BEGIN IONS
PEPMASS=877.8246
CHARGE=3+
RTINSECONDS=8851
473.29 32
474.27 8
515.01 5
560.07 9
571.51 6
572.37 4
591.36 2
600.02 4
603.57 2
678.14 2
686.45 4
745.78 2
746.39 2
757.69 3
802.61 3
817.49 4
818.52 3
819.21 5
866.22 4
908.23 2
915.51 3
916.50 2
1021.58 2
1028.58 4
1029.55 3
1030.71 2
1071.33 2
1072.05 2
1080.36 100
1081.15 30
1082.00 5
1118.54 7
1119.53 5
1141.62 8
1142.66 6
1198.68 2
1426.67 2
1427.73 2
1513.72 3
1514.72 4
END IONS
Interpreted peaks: 473.29: y2 +PK[TMT6plex], 686.45: y4 +NV, 817.49: y5 +M, 1021.58: y7 +GF, 1118.54: y8 +P, 560.07: y8++, 603.57: y9++ +S, 591.36: b3 +[TMT6plex]-LTF, 1028.58: b8, 1141.62: b9 +I, 1198.68: b10 +G, 600.02: b10++, 1426.67: b11 +C[Nethylmaleimide], 1513.72: b12 +S, 908.23: b15++ +PGF, 1080.36: b18++ +MNV, 474.27: y2 M+1, 818.52: y5 M+1, 1029.55: b8 M+1, 1142.66: b9 M+1, 1427.73: b11 M+1
Peptide call: [TMT6plex]-LTFPGGLLIGC[Nethylmaleimide]SPGFMNVPK[TMT6plex]
Chance of being right: 99%
Calculated monoisotopic mass: 2630.4370 Da; Mass error: +5.7 ppm; Explained intensity: 70%; Bonds covered: 10 of 19; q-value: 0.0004; Source protein: Electron transfer flavoprotein-ubiquinone oxidoreductase, mitochondrial (Etfdh, Q921G7); Residues: 376-395; Observed mass: 2630.452 Da

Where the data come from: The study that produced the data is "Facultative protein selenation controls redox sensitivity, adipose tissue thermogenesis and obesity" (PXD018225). The material is from Mus musculus. Enzymatic digestion was performed using trypsin. Fragmentation by CID; spectra measured on LTQ Orbitrap Velos. Low-resolution MS/MS; allow 0.5 m/z on fragment masses.